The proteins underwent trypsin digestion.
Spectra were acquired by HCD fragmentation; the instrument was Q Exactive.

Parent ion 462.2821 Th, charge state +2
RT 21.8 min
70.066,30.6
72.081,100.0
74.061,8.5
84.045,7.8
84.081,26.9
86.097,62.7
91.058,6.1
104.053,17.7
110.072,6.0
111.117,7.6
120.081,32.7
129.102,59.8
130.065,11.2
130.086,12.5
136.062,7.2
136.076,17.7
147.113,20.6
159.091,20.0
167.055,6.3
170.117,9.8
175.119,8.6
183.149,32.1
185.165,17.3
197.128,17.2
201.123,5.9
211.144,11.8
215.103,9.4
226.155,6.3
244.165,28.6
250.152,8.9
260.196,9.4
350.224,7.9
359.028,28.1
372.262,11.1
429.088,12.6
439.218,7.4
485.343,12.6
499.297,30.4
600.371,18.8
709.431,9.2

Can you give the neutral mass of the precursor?
The value is 922.550 Da, the product of (m/z − 1.00728) and 2.

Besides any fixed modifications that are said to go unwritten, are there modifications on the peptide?
Yes, this peptide carries cyclisation to pyroglutamate on the N-terminus.

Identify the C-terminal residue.
Lysine, symbol K.

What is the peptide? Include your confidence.
#1 [-17.0265]-QLVDLKPK, almost certain, 99%

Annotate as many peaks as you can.
70.066 (P immonium); 72.081 (V immonium); 84.045 (a1); 84.081 (K-NH3 immonium); 86.097 (L/I immonium); 129.102 (y1-H2O); 130.086 (y1-NH3); 147.113 (y1); 197.128 (a2); 215.103 (int. VD); 226.155 (y2-H2O); 244.165 (y2); 350.224 (y6^2); 372.262 (y3); 439.218 (b4); 485.343 (y4); 600.371 (y5)

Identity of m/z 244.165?
The signal at m/z 244.165 is annotated y2: the last 2 residues (PK), charge 1+.

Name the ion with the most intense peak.
mz=72.081; ion=V immonium; description=the immonium ion of valine